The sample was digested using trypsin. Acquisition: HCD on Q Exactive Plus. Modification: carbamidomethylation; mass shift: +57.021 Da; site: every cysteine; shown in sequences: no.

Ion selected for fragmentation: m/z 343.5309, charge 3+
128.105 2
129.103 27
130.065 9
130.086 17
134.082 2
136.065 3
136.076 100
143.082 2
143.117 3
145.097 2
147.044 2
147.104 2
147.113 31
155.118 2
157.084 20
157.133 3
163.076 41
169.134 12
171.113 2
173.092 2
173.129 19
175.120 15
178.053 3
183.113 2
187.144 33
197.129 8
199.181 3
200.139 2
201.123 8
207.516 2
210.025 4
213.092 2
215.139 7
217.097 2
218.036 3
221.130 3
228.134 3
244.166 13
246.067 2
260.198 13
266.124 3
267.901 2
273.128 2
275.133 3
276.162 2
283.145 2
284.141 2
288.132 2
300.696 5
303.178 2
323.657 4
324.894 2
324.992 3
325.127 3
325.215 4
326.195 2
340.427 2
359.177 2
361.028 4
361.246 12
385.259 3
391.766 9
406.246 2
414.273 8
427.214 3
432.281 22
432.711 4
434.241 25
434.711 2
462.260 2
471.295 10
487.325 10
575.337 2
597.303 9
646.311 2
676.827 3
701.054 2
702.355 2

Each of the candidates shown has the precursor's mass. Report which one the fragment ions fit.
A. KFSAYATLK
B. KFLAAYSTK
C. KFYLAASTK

A - KFSAYATLK. Matched ions (b and y): 6 for A, 1 for B and 1 for C.

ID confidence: near certain, 98%
Marked peaks:
147.113 → y1
260.198 → y2
361.246 → y3
432.281 → y4
434.241 → b4
597.303 → b5
129.103 → y1-H2O
130.086 → y1-NH3
414.273 → y4-H2O
406.246 → a4
136.076 → Y immonium